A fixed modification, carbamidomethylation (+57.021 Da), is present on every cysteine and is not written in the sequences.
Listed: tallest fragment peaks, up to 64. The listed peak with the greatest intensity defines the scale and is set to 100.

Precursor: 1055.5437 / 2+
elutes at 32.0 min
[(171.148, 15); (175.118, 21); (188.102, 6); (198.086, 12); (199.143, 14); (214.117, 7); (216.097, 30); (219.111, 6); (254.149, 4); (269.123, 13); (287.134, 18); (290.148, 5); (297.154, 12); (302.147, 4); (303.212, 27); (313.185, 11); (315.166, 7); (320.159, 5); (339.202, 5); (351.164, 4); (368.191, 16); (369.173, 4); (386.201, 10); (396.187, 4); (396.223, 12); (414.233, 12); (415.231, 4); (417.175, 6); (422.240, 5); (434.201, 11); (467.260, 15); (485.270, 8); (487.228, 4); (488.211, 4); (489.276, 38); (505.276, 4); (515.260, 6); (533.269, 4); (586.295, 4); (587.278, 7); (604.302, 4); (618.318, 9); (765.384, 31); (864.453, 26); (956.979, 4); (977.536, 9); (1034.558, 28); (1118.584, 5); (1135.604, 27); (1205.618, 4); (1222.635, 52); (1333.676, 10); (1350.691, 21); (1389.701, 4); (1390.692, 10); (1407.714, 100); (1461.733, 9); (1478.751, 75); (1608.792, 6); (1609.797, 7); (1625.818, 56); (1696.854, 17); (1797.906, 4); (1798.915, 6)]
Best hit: VVNTAFAGQSTGLVFEGEKR (prob. 99%)
Molecular formula: C93H148N26O30
Error: -6.0 ppm
Matched intensity: 90%
Protein match: Heavy metal efflux pump, CzcA family (Fjoh_4462, A5FBE9)
Residues whose order the peaks leave open: G17-E18
Matched peaks: 171.148 [a2+] | 175.118 [y1+] | 188.102 [internal-NT-CO] | 198.086 [internal-NT-H2O] | 199.143 [b2+] | 214.117 [internal-VN] | 216.097 [internal-NT] | 219.111 [internal-AF] | 269.123 [internal-NTA-H2O] | 287.134 [internal-NTA] | 290.148 [internal-AFA] | 297.154 [internal-VNT-H2O] | 302.147 [internal-TAF-H2O] | 303.212 [y2+] | 313.185 [b3+] | 315.166 [internal-VNT] | 320.159 [internal-TAF] | 386.201 [internal-VNTA] | 396.223 [b4-H2O+] | 414.233 [b4+] | 415.231 [y3-NH3+] | 434.201 [internal-NTAF] | 467.260 [b5-H2O+] | 485.270 [b5+] | 489.276 [y4+] | 618.318 [y5+] | 765.384 [y6+] | 864.453 [y7+] | 977.536 [y8+] | 1034.558 [y9+] | 1118.584 [y10-NH3+] | 1135.604 [y10+] | 1205.618 [y11-NH3+] | 1222.635 [y11+] | 1333.676 [y12-NH3+] | 1350.691 [y12+] | 1389.701 [y13-H2O+] | 1390.692 [y13-NH3+] | 1407.714 [y13+] | 1461.733 [y14-NH3+] | 1478.751 [y14+] | 1608.792 [y15-NH3+] | 1609.797 [y15-NH3+ 13C] | 1625.818 [y15+] | 1696.854 [y16+] | 1797.906 [y17+] | 1798.915 [y17+ 13C]

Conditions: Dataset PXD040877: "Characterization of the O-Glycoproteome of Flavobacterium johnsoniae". The sample comes from Flavobacterium johnsoniae UW101. Experimental condition: strain: UW101; material: soluble fraction; extract: SDS-PAGE gel bands, trypsin digest. The digestion used trypsin. The peptides were measured on Orbitrap Fusion Lumos.